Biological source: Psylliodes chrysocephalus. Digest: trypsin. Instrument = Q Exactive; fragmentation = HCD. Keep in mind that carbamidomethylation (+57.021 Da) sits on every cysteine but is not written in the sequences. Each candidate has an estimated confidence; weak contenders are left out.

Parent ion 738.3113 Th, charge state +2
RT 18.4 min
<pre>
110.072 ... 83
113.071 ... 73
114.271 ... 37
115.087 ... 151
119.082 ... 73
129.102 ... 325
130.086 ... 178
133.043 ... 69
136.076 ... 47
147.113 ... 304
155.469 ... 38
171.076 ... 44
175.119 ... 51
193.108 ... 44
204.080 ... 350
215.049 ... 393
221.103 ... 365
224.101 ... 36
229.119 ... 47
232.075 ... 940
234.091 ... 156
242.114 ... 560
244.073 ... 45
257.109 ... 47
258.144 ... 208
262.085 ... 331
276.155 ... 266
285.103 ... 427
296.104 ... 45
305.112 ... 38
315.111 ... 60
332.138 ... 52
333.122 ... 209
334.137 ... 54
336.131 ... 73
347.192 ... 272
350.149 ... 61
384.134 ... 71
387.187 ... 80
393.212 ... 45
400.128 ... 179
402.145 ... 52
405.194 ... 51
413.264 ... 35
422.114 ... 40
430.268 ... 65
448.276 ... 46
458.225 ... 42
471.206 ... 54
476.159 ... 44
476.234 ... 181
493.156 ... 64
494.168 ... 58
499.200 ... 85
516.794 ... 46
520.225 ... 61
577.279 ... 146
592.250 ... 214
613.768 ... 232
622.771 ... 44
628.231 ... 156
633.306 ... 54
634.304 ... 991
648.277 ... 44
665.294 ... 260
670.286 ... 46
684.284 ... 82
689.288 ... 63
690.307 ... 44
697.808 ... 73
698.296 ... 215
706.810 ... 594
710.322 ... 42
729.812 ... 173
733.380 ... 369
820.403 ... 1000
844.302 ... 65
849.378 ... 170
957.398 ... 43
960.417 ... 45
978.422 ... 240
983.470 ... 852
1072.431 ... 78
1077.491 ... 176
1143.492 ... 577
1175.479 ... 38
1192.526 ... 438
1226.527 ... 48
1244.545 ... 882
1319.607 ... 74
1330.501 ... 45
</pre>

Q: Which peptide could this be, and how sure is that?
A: ACTCYSVGTEAEK (99%)

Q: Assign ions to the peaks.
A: 820.40 -> y8, 634.30 -> y6, 232.08 -> b2, 1244.55 -> y11, 983.47 -> y9, 1143.49 -> y10, 204.08 -> a2, 262.09 -> int(CT), 129.10 -> y1-H2O, 147.11 -> y1, 347.19 -> y3, 276.16 -> y2, 613.77 -> y11-H2O²⁺, 333.12 -> b3, 258.14 -> y2-H2O, 476.23 -> y4, 130.09 -> y1-NH3, 234.09 -> int(CT-CO), 577.28 -> y5, 387.19 -> int(VGTE), 133.04 -> imm C(cam), 493.16 -> b4, 315.11 -> b3-H2O, 1226.53 -> y11-H2O, 136.08 -> imm Y, 244.07 -> int(CT-H2O), 622.77 -> y11²⁺, 458.23 -> y4-H2O, 422.11 -> int(CTC)
Probably mixed in: M(+15.99)HDVESELDEEK, 2+, precursor 738.81. Ions: 285.10 -> b2, 400.13 -> b3, 405.19 -> y3, 499.20 -> b4, 520.23 -> y4, 633.31 -> y5, 849.38 -> y7, 957.40 -> b8, 978.42 -> y8, 1072.43 -> b9, 1077.49 -> y9, 1192.53 -> y10, 1330.50 -> b11